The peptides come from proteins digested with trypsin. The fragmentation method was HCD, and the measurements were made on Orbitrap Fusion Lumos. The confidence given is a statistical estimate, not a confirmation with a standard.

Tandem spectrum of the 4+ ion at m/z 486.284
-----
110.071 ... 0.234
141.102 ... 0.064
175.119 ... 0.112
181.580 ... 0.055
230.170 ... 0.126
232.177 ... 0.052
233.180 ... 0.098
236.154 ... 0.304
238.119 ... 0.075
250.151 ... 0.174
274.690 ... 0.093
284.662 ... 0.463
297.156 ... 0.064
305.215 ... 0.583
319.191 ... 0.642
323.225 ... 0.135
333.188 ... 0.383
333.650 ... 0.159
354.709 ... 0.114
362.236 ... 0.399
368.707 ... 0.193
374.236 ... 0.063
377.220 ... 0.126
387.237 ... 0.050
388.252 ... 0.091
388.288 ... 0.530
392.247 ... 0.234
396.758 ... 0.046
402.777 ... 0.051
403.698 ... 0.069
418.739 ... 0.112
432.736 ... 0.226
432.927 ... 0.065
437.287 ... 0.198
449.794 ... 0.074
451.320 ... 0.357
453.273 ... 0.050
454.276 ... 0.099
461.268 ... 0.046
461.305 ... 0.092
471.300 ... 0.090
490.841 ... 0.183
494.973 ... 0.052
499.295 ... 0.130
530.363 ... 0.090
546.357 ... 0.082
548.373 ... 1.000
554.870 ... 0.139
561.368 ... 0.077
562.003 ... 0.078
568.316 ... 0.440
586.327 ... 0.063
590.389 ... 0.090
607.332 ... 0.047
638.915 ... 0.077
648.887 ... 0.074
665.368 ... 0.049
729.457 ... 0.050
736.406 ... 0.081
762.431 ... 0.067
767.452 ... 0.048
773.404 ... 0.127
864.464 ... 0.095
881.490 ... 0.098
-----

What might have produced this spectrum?
1. [+304.2071]-GHS[+79.9663]PAQK[+304.2071]PK[+304.2071] (confidence 0.99)

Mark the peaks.
H immonium (110.071) | b2++ (250.151) | y2++ (274.690) | b3-H3PO4++ (284.662) | int PAQ (297.156) | tag ion (305.215) | b4-H3PO4++ (333.188) | b3++ (333.650) | b1 (362.236) | b5-H3PO4++ (368.707) | b6-H3PO4++ (432.736) | y1 (451.320) | a2 (471.300) | y3++ (490.841) | b2 (499.295) | y2-H2O (530.363) | y4-NH3++ (546.357) | y2 (548.373) | y4++ (554.870) | int QK[+304.2071] (561.368) | b3-H3PO4 (568.316) | y5++ (590.389) | y6++ (638.915) | b7-H3PO4++ (648.887) | b4-H3PO4 (665.368) | int PAQK[+304.2071] (729.457) | b5-H3PO4 (736.406) | b6-H3PO4 (864.464)